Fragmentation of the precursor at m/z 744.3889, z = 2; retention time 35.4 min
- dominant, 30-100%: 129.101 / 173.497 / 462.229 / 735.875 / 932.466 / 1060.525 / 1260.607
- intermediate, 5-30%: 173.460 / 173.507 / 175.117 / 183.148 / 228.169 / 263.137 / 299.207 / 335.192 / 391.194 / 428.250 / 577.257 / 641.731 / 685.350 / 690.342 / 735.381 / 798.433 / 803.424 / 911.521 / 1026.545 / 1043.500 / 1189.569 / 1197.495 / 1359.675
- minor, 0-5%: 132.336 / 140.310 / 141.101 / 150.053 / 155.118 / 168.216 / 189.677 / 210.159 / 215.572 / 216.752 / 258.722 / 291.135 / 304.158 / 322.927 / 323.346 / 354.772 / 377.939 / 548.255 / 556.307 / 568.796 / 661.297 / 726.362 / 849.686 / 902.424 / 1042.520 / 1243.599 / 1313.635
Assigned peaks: y1 +R 175.117 | y2 +E 304.158 | y3 +S 391.194 | y4 +A 462.229 | y5 +D 577.257 | y6 +L 690.342 | y7 +L 803.424 | y8 +E 932.466 | y9 +Q 1060.525 | y10 +E 1189.569 | y11 +A 1260.607 | y12 +V 1359.675 | b2 +KV 228.169 | b3 +A 299.207 | b4 +E 428.250 | b5 +Q 556.307 | b6 +E 685.350 | b7 +L 798.433 | b8 +L 911.521 | b9 +D 1026.545 | y9-H2O 1042.520 | y9-NH3 1043.500 | b2-H2O 210.159 | parent-H2O++ 735.381 | parent-NH3++ 735.875
Assignment: KVAEQELLDASER
Confidence: firm
Modifications: none
Monoisotopic mass: 1486.7627 Da
Error: +0.3 ppm
Bonds covered: 12 of 12
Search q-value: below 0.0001

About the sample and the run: Sample organism: Sus scrofa. Peptides were generated by digestion with trypsin. Measurements were performed with Orbitrap Fusion as the instrument.